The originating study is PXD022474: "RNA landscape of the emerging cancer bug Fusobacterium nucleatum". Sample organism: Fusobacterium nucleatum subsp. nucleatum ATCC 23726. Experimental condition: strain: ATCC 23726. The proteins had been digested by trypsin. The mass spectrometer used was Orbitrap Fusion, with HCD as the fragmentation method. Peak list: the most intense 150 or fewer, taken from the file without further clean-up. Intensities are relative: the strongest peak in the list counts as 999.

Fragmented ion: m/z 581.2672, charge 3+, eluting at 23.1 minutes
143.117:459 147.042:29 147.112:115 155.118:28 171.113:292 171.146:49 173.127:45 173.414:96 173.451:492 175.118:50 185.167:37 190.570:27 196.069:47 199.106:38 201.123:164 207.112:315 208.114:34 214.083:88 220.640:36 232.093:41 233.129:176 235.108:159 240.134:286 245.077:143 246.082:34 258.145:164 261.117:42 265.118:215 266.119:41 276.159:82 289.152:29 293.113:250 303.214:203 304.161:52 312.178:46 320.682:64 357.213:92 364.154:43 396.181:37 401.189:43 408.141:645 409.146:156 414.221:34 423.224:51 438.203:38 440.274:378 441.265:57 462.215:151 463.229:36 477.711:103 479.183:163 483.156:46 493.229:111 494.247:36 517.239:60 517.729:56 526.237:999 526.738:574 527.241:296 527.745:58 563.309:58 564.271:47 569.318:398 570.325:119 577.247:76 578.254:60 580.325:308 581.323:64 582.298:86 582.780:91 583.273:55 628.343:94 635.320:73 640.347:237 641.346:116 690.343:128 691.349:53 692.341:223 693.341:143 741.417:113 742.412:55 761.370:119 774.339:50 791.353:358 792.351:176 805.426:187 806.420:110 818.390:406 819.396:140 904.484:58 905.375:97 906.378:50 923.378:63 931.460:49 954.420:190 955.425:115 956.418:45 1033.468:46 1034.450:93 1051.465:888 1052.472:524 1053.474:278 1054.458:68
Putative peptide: VAYEDIPYC[+47.9847]AEHRK, strong, 90%
Mods: trioxidation on C9
Formula: C75H112N20O26S
Intensity explained: 62%
From protein: ABC transporter, solute-binding protein (HMPREF0397_0709, D5RBX4)
Species: Fusobacterium nucleatum
Peaks accounted for:
ion	m/z
a2	143.12
y1	147.11
b2	171.11
internal AY-CO	207.11
internal AY-CO M+1	208.11
y3++	220.64
internal AY	235.11
internal ED	245.08
internal ED M+1	246.08
internal YE-CO	265.12
internal YE-CO M+1	266.12
y4-H2O++	276.16
internal YE	293.11
y2	303.21
y5++	320.68
internal AYE	364.15
y6++	396.18
internal YED	408.14
internal YED M+1	409.15
y3	440.27
b4	463.23
y7++	477.71
internal PYC[+47.9847]A	483.16
internal AEHR	494.25
y8-H2O++	517.24
y8-NH3++	517.73
y8++	526.24
y8++ M+1	526.74
y8++ M+2	527.24
y8++ M+3	527.75
y4	569.32
y4 M+1	570.33
y5	640.35
y5 M+1	641.35
y6	791.35
y6 M+1	792.35
y7	954.42
y7 M+1	955.43
y8-H2O	1033.47
y8-NH3	1034.45
y8	1051.47
y8 M+1	1052.47
y8 M+2	1053.47